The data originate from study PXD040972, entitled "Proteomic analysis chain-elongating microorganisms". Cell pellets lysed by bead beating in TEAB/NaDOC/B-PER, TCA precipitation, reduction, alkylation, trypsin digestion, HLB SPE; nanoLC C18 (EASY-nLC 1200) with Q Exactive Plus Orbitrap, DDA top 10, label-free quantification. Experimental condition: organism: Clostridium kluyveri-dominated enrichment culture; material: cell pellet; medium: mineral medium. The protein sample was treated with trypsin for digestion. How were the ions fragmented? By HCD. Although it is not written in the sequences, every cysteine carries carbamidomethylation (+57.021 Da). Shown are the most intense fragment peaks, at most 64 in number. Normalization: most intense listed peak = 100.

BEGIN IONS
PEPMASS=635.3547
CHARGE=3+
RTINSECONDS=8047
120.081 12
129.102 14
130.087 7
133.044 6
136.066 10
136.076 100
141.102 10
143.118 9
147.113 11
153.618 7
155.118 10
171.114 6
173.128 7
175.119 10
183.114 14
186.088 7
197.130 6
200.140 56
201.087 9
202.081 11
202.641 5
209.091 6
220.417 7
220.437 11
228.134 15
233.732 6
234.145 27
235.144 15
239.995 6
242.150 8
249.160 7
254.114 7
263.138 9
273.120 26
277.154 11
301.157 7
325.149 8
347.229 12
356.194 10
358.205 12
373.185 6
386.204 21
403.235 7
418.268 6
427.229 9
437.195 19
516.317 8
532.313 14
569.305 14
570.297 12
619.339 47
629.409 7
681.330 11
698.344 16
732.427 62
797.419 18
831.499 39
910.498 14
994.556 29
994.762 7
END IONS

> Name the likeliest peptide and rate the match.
{"NIQAAAEVLYVISNALSK": "99%"}

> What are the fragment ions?
y1 = 147.113, y2 = 234.145, y3 = 347.229, y4 = 418.268, y5 = 532.313, y6 = 619.339, y7 = 732.427, y8 = 831.499, y9 = 994.556, b2 = 228.134, b3 = 356.194, b4 = 427.229, b6 = 569.305, b7 = 698.344, b8 = 797.419, b9 = 910.498, y1-H2O = 129.102, y1-NH3 = 130.087, y7-NH3(2+) = 358.205, b7-NH3 = 681.330, a2 = 200.140, int(NA) = 186.088, int(AE) = 201.087, int(SN) = 202.081, int(YV-CO) = 235.144, int(IQ) = 242.150, int(LY-CO) = 249.160, int(YV) = 263.138, int(SNA) = 273.120, int(LY) = 277.154, int(ISNA) = 386.204, Imm-Y = 136.076

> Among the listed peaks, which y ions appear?
y1, y2, y3, y4, y5, y6, y7, y8 and y9.

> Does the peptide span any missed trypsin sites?
There are none.

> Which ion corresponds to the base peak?
The signal at m/z 136.076 corresponds to Imm-Y, namely the immonium ion of tyrosine.

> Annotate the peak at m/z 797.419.
The m/z 797.419 peak is b8, meaning the first 8 residues (NIQAAAEV), charge 1+.